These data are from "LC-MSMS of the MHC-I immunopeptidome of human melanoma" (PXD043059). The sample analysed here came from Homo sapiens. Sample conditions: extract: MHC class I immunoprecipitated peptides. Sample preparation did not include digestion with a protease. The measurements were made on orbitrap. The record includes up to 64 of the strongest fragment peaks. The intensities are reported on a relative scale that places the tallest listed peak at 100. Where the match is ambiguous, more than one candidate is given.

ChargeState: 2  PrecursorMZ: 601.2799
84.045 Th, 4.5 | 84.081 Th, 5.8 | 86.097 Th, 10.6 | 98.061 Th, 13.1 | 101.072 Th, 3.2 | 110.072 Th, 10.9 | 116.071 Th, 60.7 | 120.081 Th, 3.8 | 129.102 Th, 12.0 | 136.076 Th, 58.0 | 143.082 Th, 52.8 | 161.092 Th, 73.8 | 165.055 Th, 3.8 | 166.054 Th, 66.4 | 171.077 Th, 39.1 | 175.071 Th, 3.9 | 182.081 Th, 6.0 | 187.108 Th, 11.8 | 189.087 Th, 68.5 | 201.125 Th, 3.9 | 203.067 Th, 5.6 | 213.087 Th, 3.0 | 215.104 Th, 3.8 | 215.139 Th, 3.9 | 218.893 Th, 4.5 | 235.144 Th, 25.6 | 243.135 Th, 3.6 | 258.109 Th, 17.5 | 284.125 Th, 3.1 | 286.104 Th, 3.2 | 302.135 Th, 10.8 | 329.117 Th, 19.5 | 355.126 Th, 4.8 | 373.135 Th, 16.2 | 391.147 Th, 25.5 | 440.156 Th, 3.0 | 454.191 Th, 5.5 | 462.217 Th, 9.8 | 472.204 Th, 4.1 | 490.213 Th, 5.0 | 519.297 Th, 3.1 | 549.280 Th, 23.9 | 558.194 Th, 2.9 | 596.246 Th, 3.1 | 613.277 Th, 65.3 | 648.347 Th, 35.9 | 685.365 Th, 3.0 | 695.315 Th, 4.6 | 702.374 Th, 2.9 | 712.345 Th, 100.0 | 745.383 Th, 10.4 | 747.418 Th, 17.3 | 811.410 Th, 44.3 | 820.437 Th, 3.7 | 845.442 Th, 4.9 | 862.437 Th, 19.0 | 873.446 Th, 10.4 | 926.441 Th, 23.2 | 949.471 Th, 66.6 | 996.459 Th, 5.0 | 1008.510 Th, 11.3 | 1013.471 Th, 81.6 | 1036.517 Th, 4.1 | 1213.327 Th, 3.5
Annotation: 84.05 -> Q-NH3 immonium | 101.07 -> Q immonium | 136.08 -> Y immonium | 161.09 -> a2 | 166.05 -> y1 | 171.08 -> b2-H2O | 175.07 -> internal-SD-CO | 187.11 -> internal-DV-CO | 189.09 -> b2 | 203.07 -> internal-SD | 215.10 -> internal-DV | 258.11 -> b3-H2O | 284.13 -> internal-SDV-H2O | 302.14 -> internal-SDV | 329.12 -> y2 | 373.14 -> b4-H2O | 391.15 -> b4 | 462.22 -> a5 | 472.20 -> b5-H2O | 490.21 -> b5 | 549.28 -> y4-CH4SO | 596.25 -> y4-NH3 | 613.28 -> y4 | 648.35 -> y5-CH4SO | 695.32 -> y5-NH3 | 712.35 -> y5 | 745.38 -> b7 | 747.42 -> y6-CH4SO | 811.41 -> y6 | 862.44 -> y7-CH4SO | 873.45 -> b8 | 926.44 -> y7 | 949.47 -> y8-CH4SO | 996.46 -> y8-NH3 | 1008.51 -> a9 | 1013.47 -> y8 | 1036.52 -> b9
Matches:
1) STSDVVRQYM(+15.99) (99%)
Modified residues: oxidation on M10 | Chemical formula: C49H80N14O19S | Error: +0.6 ppm | Intensity explained: 79% | Backbone bonds with an ion: 8 of 9 | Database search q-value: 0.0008 | Source protein: LisH domain-containing protein ARMC9 (ARMC9, Q7Z3E5) | Protein positions: 382-391 | Residues the ladder does not order: S1-T2